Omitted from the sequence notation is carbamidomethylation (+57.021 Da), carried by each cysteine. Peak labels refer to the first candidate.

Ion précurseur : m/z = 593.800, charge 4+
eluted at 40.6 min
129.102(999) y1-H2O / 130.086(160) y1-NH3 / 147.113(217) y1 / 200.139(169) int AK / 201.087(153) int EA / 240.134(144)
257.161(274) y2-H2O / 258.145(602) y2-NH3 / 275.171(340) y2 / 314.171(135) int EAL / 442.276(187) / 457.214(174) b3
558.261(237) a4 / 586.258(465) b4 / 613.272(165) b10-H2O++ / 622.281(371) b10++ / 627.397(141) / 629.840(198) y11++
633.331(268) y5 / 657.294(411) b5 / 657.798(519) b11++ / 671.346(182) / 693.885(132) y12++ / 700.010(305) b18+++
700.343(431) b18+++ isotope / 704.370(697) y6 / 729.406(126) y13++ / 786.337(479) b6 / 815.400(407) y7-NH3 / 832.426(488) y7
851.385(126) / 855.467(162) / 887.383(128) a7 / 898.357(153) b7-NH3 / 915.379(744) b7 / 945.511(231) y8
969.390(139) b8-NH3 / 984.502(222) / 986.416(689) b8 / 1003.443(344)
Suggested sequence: [Carbamyl]-ERQEAEEAKEALLQASRDQK [99%]
Theoretical neutral mass: 2371.1728 Da
From protein: Moesin (MSN, P26038)
Protein positions: 392-411
Protein's organism: Homo sapiens
Precursor neutral mass: 2371.171 Da
Order not fixed by the main ion series: E1-Q3, S16-D18

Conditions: Species: Homo sapiens. Conditions of this sample: clinical group: histologically normal; time: adult; material: natural killer cells; extract: basic reversed-phase peptide fractionation; method: basic reversed-phase fractionation, LTQ Orbitrap Elite; fraction: 21. Protein cleavage by trypsin. The technique used to fragment the peptides was HCD.